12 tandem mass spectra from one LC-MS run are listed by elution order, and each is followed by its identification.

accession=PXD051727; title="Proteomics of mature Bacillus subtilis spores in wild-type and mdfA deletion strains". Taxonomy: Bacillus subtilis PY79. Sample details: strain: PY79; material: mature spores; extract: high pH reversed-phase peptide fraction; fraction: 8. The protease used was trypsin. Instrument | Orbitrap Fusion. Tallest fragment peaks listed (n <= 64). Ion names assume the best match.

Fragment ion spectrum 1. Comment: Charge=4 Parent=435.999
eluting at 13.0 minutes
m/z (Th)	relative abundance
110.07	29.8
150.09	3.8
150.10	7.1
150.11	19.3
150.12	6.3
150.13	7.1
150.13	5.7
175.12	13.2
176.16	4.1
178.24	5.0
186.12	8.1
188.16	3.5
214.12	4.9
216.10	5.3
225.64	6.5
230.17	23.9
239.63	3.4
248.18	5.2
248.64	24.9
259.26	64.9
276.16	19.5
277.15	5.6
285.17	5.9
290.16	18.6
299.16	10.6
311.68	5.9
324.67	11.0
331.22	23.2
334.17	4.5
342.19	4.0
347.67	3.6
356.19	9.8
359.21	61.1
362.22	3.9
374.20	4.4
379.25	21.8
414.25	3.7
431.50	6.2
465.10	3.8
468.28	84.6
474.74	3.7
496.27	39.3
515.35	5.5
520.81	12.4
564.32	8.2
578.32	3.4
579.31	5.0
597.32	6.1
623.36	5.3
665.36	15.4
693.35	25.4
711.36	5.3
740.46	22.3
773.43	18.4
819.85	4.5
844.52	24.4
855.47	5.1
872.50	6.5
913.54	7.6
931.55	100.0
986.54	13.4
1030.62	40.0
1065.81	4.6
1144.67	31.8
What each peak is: 175.12 is y1, 379.25 is y4^2, 844.52 is y5, 931.55 is y6, 1030.62 is y7, 1144.67 is y8, 623.36 is y9^2, 359.21 is b1, 496.27 is b2, 248.64 is b2^2, 597.32 is b3, 299.16 is b3^2, 711.36 is b4, 356.19 is b4^2, 515.35 is y2-NH3, 740.46 is y4-NH3, 414.25 is y5-NH3^2, 913.54 is y6-H2O, 564.32 is y8-NH3^2, 239.63 is b2-H2O^2, 579.31 is b3-H2O, 290.16 is b3-H2O^2, 693.35 is b4-H2O, 347.67 is b4-NH3^2, 331.22 is a1, 468.28 is a2, 431.50 is parent-H2O^4, 186.12 is internal NV-CO, 214.12 is internal NV, 216.10 is internal TN, 110.07 is imm(H), 230.17 is whole tag
Candidates, best first:
  (tmt)-EHTNVSSPQK(tmt)R	99%

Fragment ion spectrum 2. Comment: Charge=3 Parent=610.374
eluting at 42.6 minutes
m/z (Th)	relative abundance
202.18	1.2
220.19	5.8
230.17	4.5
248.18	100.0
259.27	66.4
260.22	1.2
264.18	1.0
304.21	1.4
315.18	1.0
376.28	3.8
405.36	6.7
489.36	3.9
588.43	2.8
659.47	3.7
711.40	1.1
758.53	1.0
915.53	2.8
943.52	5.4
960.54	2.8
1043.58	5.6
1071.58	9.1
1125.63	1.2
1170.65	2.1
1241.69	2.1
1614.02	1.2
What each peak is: 376.28 is y1, 489.36 is y2, 588.43 is y3, 659.47 is y4, 758.53 is y5, 315.18 is b3^2, 943.52 is b6, 1071.58 is b7, 1170.65 is b8, 1241.69 is b9, 711.40 is b4-NH3, 915.53 is a6, 1043.58 is a7, 230.17 is whole tag
Candidates, best first:
  (tmt)-RNEVSQQVAVLK(tmt)	99%

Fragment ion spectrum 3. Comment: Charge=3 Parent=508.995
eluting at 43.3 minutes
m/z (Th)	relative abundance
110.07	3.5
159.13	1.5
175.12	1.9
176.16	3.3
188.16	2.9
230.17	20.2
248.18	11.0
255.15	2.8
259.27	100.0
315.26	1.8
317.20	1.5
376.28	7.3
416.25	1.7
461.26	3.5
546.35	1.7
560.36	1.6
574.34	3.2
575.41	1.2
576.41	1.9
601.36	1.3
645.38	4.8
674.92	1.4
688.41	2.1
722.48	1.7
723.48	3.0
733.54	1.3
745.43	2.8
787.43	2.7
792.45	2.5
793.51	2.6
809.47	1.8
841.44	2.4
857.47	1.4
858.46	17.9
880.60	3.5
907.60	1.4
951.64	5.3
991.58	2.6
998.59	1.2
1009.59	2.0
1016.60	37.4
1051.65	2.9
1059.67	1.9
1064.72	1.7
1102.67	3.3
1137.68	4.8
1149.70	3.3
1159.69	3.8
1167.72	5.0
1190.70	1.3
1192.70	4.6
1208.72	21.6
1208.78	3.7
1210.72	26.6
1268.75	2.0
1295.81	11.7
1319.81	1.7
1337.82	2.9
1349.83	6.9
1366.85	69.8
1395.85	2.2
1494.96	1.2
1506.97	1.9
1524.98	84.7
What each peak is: 376.28 is y1, 733.54 is y2, 880.60 is y3, 951.64 is y4, 1064.72 is y5, 1208.78 is y7, 317.20 is b1, 461.26 is b3, 574.34 is b4, 645.38 is b5, 792.45 is b6, 1149.70 is b7, 546.35 is a4, 1524.98 is parent, 230.17 is whole tag
Candidates, best first:
  (tmt)-SGSLAFK(tmt)K(tmt)	90%

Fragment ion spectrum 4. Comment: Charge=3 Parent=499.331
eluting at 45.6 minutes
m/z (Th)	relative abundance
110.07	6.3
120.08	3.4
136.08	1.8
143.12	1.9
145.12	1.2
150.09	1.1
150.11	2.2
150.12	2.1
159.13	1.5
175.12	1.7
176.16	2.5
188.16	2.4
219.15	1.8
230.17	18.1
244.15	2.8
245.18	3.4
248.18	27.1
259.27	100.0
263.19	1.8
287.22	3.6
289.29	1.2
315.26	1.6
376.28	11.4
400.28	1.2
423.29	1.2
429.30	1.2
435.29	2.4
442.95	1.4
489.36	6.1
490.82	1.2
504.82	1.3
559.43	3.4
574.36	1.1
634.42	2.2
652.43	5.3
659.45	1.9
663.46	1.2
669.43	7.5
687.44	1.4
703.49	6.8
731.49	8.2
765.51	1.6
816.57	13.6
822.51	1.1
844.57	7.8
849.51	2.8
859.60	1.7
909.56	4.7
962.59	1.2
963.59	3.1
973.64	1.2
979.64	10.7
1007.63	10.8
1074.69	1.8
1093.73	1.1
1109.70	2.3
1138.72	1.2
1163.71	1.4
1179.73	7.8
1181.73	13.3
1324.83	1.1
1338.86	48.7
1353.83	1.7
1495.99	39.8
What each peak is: 376.28 is y1, 489.36 is y2, 245.18 is y2^2, 652.43 is y3, 765.51 is y4, 909.56 is y6, 731.49 is b3, 844.57 is b4, 1007.63 is b5, 634.42 is y3-H2O, 559.43 is a1, 703.49 is a3, 816.57 is a4, 979.64 is a5, 1495.99 is parent, 136.08 is imm(Y), 230.17 is whole tag
Candidates, best first:
  (tmt)-K(tmt)GSLYLK(tmt)	99%

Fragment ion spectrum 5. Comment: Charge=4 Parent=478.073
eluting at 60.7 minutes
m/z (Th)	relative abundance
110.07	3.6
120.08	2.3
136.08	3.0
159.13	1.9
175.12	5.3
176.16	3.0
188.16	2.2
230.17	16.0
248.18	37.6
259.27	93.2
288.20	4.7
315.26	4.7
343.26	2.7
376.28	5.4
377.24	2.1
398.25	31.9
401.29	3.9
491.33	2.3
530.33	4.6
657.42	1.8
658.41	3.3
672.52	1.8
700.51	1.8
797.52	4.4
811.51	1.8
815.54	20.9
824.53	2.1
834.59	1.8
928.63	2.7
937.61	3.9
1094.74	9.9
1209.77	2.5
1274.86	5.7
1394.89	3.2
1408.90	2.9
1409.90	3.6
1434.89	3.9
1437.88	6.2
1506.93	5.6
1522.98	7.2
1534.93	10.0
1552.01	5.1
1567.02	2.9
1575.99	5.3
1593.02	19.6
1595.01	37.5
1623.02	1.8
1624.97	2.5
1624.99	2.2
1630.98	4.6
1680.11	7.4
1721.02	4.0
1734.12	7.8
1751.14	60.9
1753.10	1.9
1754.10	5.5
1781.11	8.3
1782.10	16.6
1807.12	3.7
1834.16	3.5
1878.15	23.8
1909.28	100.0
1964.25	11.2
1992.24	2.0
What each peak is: 376.28 is y1, 834.59 is y3, 491.33 is y4^2, 1094.74 is y5, 1209.77 is y6, 1567.02 is y7, 343.26 is b1, 700.51 is b2, 815.54 is b3, 928.63 is b4, 315.26 is a1, 672.52 is a2, 1909.28 is parent, 120.08 is imm(F), 230.17 is whole tag
Candidates, best first:
  (tmt)-LK(tmt)DIFTK(tmt)K(tmt)	90%

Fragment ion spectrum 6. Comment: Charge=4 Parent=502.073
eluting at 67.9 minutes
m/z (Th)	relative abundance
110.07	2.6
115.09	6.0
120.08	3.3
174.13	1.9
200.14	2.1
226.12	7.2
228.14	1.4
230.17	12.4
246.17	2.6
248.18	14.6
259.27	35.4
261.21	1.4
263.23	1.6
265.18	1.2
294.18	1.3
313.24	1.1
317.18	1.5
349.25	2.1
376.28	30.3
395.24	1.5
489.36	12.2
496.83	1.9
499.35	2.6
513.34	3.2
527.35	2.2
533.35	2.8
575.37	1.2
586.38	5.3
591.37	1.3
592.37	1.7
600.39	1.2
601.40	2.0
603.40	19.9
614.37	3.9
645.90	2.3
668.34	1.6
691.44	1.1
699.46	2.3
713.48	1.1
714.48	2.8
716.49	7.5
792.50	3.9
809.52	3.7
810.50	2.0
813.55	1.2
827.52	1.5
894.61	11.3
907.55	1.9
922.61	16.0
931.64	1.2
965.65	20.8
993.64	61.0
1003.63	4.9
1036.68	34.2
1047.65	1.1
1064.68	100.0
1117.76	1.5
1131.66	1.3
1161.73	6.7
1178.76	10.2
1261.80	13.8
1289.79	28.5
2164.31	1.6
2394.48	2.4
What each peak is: 376.28 is y1, 489.36 is y2, 603.40 is y3, 716.49 is y4, 809.52 is b6, 922.61 is b7, 993.64 is b8, 1064.68 is b9, 1161.73 is b10, 1289.79 is b11, 586.38 is y3-NH3, 699.46 is y4-NH3, 827.52 is y5-NH3, 792.50 is b6-NH3, 1047.65 is b9-NH3, 894.61 is a7, 965.65 is a8, 1036.68 is a9, 1261.80 is a11, 200.14 is internal IN-CO, 226.12 is internal PQ, 228.14 is internal IN, 230.17 is whole tag
Candidates, best first:
  (tmt)-LRPGVGLAAPQINIK(tmt)	99%

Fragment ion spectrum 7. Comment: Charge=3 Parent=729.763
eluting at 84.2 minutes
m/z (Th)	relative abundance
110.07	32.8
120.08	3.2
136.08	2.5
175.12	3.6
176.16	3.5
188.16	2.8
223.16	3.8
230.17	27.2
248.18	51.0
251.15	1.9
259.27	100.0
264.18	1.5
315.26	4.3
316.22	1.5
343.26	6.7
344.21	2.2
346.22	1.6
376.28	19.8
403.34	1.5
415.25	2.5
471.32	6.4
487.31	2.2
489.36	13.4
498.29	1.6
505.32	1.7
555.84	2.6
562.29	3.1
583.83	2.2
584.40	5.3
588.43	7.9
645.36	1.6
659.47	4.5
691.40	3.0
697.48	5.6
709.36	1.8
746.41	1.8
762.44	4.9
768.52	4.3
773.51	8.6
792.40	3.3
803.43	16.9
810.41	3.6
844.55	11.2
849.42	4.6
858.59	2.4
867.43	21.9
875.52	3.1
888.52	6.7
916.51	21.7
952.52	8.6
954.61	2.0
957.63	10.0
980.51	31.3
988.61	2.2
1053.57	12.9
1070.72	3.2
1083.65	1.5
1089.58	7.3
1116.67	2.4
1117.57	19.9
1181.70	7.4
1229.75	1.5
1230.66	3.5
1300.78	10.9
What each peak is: 376.28 is y1, 489.36 is y2, 588.43 is y3, 659.47 is y4, 773.51 is y5, 844.55 is y6, 957.63 is y7, 1070.72 is y8, 344.21 is b1, 415.25 is b2, 562.29 is b3, 709.36 is b4, 810.41 is b5, 867.43 is b6, 980.51 is b7, 1117.57 is b8, 1230.66 is b9, 498.29 is b3-CH4SO, 645.36 is b4-CH4SO, 746.41 is b5-CH4SO, 792.40 is b5-H2O, 803.43 is b6-CH4SO, 849.42 is b6-H2O, 916.51 is b7-CH4SO, 1053.57 is b8-CH4SO, 316.22 is a1, 952.52 is a7, 1089.58 is a8, 110.07 is imm(H), 120.08 is imm(F), 230.17 is whole tag
Candidates, best first:
  (tmt)-NAM(ox)FTGIHILANAVLK(tmt)	99%

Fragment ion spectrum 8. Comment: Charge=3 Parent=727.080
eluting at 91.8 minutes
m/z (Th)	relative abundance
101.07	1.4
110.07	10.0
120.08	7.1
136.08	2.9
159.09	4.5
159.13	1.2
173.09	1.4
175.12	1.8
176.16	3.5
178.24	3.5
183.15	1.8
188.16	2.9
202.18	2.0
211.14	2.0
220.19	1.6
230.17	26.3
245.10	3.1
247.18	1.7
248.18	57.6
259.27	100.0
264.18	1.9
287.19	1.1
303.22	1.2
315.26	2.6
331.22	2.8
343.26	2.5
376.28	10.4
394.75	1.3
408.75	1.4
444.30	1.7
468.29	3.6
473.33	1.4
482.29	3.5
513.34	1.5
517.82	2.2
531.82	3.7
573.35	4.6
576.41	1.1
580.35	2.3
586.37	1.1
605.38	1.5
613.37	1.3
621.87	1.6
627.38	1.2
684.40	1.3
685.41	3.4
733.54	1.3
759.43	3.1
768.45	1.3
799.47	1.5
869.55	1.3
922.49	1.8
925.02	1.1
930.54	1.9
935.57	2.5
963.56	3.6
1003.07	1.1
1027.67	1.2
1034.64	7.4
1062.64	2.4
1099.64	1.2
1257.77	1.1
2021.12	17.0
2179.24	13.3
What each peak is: 376.28 is y1, 733.54 is y2, 1027.67 is y4, 1257.77 is y6, 925.02 is y10^2, 331.22 is b1, 444.30 is b2, 573.35 is b3, 759.43 is b4, 922.49 is b5, 303.22 is a1, 2179.24 is parent, 120.08 is imm(F), 136.08 is imm(Y), 159.09 is imm(W), 230.17 is whole tag
Candidates, best first:
  (tmt)-TIEWYTEFFK(tmt)K(tmt)	90%

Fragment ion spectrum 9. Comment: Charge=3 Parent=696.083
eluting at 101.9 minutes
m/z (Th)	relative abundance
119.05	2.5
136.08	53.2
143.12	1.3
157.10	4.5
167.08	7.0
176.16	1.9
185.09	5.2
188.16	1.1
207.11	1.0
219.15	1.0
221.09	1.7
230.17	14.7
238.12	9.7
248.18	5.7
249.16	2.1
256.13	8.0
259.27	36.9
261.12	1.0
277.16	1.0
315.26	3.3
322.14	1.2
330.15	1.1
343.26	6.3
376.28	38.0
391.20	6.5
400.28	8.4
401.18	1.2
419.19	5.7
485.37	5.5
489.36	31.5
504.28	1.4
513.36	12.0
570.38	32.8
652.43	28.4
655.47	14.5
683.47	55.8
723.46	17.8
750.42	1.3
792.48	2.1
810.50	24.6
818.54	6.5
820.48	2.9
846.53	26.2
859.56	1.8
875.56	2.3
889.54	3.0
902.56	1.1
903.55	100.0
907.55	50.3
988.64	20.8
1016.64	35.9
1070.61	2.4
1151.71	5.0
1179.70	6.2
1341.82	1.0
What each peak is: 376.28 is y1, 489.36 is y2, 652.43 is y3, 723.46 is y4, 810.50 is y5, 907.55 is y6, 1070.61 is y7, 343.26 is b1, 400.28 is b2, 513.36 is b3, 570.38 is b4, 683.47 is b5, 846.53 is b6, 903.55 is b7, 1016.64 is b8, 1179.70 is b9, 792.48 is y5-H2O, 889.54 is y6-H2O, 750.42 is y11-NH3^2, 315.26 is a1, 485.37 is a3, 655.47 is a5, 818.54 is a6, 875.56 is a7, 988.64 is a8, 1151.71 is a9, 157.10 is internal PS-CO, 167.08 is internal PS-H2O, 185.09 is internal PS, 221.09 is internal YG, 238.12 is internal PSA-H2O, 249.16 is internal LY-CO, 256.13 is internal PSA, 261.12 is internal YP, 277.16 is internal LY, 322.14 is internal SAY, 391.20 is internal GLYG, 419.19 is internal YPSA, 136.08 is imm(Y), 230.17 is whole tag
Candidates, best first:
  (tmt)-LGIGLYGLYPSAYIK(tmt)	99%

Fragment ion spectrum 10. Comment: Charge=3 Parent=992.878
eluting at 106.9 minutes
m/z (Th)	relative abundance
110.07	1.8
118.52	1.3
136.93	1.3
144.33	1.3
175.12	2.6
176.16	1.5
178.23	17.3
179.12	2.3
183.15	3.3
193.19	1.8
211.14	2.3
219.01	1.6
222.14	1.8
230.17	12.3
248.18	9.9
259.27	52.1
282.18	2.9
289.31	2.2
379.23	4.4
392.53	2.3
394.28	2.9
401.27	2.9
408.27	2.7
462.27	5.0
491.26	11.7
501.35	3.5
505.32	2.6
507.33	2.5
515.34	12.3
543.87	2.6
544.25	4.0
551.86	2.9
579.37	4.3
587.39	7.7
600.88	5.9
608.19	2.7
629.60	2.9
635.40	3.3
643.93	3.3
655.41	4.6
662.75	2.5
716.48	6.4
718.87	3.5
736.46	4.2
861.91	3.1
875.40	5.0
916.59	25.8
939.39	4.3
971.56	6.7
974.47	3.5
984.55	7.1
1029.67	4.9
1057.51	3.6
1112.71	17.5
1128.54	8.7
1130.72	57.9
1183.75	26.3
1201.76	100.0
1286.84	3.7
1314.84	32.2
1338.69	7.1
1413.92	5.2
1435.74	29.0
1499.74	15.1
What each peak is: 175.12 is y1, 491.26 is y5, 939.39 is y8, 716.48 is b2, 408.27 is b3^2, 916.59 is b4, 1029.67 is b5, 515.34 is b5^2, 1130.72 is b6, 1201.76 is b7, 1314.84 is b8, 1413.92 is b9, 875.40 is y8-CH4SO, 974.47 is y9-CH4SO, 1499.74 is y14-CH4SO, 1112.71 is b6-H2O, 1183.75 is b7-H2O, 1286.84 is a8, 183.15 is internal PL-CO, 211.14 is internal PL, 282.18 is internal PLA, 379.23 is internal PPLA, 230.17 is whole tag
Candidates, best first:
  (tmt)-EK(tmt)VTITALVPPLAM(ox)VWM(ox)DAASSR	99%

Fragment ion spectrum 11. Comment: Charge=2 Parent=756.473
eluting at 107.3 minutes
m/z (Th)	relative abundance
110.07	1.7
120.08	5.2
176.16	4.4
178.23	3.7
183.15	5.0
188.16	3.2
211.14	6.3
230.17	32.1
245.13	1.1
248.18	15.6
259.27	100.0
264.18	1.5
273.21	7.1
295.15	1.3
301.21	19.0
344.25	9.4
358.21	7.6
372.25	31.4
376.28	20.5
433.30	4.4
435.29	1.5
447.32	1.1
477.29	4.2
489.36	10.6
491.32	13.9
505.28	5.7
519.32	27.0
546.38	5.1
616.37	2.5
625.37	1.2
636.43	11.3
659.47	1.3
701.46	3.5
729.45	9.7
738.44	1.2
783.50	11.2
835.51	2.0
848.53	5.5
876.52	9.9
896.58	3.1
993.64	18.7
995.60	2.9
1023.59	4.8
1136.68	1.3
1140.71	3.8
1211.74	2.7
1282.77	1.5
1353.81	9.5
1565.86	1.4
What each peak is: 376.28 is y1, 489.36 is y2, 636.43 is y3, 783.50 is y4, 896.58 is y5, 993.64 is y6, 1140.71 is y7, 1211.74 is y8, 301.21 is b1, 372.25 is b2, 519.32 is b3, 616.37 is b4, 729.45 is b5, 876.52 is b6, 1023.59 is b7, 1136.68 is b8, 273.21 is a1, 344.25 is a2, 491.32 is a3, 701.46 is a5, 848.53 is a6, 995.60 is a7, 183.15 is internal PL-CO, 211.14 is internal PL, 245.13 is internal FP, 295.15 is internal FF, 358.21 is internal FPL, 505.28 is internal FPLF, 120.08 is imm(F), 230.17 is whole tag
Candidates, best first:
  (tmt)-AAFPLFFIK(tmt)	99%

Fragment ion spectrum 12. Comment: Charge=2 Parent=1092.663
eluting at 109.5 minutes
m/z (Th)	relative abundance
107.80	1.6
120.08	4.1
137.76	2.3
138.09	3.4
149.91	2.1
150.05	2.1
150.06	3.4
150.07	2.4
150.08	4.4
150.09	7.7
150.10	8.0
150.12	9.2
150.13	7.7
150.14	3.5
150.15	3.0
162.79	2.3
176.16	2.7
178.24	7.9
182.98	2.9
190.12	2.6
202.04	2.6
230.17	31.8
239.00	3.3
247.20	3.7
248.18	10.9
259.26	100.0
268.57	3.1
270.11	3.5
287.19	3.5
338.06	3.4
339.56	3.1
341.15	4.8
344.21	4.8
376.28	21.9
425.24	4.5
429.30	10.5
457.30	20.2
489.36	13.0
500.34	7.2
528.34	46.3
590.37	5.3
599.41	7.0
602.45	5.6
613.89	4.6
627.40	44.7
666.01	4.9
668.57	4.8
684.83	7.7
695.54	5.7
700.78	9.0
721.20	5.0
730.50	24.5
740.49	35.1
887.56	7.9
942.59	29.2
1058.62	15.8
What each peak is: 376.28 is y1, 489.36 is y2, 602.45 is y3, 730.50 is y5, 942.59 is y7, 287.19 is b1, 344.21 is b2, 457.30 is b3, 528.34 is b4, 627.40 is b5, 740.49 is b6, 887.56 is b7, 1058.62 is b9, 429.30 is a3, 500.34 is a4, 599.41 is a5, 270.11 is internal PDG, 341.15 is internal APDG, 120.08 is imm(F), 230.17 is whole tag
Candidates, best first:
  (tmt)-GGLAVLFGNLAPDGAIIK(tmt)	99%